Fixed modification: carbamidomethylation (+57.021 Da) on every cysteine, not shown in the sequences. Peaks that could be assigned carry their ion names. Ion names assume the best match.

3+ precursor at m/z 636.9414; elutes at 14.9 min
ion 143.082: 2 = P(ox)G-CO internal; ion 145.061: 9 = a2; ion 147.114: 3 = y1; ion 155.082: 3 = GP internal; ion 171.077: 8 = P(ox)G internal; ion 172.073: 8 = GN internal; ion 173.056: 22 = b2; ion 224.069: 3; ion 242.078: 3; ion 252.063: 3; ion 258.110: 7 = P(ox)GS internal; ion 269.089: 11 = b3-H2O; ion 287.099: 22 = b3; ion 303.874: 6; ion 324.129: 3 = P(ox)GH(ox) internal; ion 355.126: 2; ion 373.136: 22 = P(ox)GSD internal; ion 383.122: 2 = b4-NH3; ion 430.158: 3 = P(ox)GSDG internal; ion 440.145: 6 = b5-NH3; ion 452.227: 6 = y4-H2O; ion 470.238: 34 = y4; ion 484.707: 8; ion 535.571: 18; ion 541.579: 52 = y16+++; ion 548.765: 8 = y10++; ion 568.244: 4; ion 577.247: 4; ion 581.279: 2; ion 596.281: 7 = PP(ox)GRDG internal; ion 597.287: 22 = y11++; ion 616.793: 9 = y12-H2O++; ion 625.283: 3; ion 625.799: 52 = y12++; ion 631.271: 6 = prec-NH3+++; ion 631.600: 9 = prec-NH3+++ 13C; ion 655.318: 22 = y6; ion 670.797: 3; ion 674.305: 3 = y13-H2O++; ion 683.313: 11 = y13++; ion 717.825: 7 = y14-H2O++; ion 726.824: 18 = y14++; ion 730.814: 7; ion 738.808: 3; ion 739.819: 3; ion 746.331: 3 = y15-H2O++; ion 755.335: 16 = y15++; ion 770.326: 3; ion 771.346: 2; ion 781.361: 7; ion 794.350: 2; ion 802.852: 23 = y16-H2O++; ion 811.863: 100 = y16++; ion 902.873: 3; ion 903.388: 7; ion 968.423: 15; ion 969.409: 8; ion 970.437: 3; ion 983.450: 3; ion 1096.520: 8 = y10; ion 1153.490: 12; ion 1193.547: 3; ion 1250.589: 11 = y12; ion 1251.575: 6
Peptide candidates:
* DGNP(ox)GSDGPP(ox)GRDGQP(ox)GH(ox)K [0.40]
Neutral mass: 1907.802 Da

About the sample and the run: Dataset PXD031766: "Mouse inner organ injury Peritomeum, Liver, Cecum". The sample was obtained from Mus musculus. Sample conditions: strain: C57BL/6J; genotype: wild type; material: peritoneum; site: distant wound; treatment: surface matrix labeling with NHS-biotin and distant injury; time: 24 hours post injury; extract: streptavidin pulldown of biotin-labeled matrix. Proteins were digested with trypsin. The fragmentation method was HCD, and the measurements were made on Q Exactive HF.